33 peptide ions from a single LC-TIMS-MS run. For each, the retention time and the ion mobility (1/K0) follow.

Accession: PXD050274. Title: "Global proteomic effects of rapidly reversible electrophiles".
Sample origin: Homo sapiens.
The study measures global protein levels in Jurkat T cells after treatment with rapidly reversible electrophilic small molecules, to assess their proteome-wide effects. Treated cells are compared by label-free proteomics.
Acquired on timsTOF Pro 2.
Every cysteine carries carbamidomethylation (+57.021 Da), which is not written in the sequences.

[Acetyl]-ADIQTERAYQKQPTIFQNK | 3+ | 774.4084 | 28.6 min | 0.967
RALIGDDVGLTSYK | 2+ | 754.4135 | 29.3 min | 1.021
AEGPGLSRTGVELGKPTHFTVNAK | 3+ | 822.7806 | 26.1 min | 1.050
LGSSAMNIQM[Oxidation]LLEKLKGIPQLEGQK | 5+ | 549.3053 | 27.8 min | 0.892
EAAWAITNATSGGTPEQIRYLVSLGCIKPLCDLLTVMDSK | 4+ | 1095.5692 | 54.4 min | 1.140
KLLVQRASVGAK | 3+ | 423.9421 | 17.5 min | 0.787
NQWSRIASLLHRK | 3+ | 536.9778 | 30.2 min | 0.824
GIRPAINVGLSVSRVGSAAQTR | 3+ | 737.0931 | 29.5 min | 1.041
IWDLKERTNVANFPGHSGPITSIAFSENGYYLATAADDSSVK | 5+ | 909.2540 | 41.1 min | 1.125
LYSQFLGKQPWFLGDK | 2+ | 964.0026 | 40.6 min | 1.190
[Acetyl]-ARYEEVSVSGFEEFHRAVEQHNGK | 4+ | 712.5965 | 34.3 min | 0.947
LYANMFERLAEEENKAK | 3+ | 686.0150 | 33.9 min | 0.960
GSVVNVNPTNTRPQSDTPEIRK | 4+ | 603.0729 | 22.8 min | 0.861
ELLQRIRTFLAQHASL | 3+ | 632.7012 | 43.8 min | 0.849
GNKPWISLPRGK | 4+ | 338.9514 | 25.2 min | 0.727
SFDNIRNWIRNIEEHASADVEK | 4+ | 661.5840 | 43.5 min | 0.927
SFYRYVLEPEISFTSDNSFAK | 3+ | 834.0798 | 41.3 min | 1.063
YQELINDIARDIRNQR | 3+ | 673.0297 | 35.1 min | 0.914
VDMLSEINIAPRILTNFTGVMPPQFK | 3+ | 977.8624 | 53.7 min | 1.041
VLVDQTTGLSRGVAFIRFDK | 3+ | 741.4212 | 36.4 min | 1.026
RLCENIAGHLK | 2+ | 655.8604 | 20.3 min | 0.961
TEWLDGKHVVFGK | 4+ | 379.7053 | 28.9 min | 0.733
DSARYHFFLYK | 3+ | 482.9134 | 30.7 min | 0.764
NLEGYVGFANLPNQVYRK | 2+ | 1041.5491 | 36.4 min | 1.249
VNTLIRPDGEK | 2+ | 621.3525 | 20.4 min | 0.935
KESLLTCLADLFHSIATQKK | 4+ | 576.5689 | 49.5 min | 0.832
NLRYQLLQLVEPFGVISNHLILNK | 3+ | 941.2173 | 50.5 min | 1.176
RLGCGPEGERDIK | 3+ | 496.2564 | 16.0 min | 0.803
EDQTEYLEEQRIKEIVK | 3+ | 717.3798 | 23.3 min | 0.924
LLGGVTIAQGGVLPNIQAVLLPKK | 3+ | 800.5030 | 46.7 min | 1.023
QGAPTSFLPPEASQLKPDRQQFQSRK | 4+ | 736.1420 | 29.4 min | 0.949
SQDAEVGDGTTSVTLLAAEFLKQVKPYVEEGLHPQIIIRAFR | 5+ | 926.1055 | 56.1 min | 1.118
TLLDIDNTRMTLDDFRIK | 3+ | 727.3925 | 40.0 min | 0.979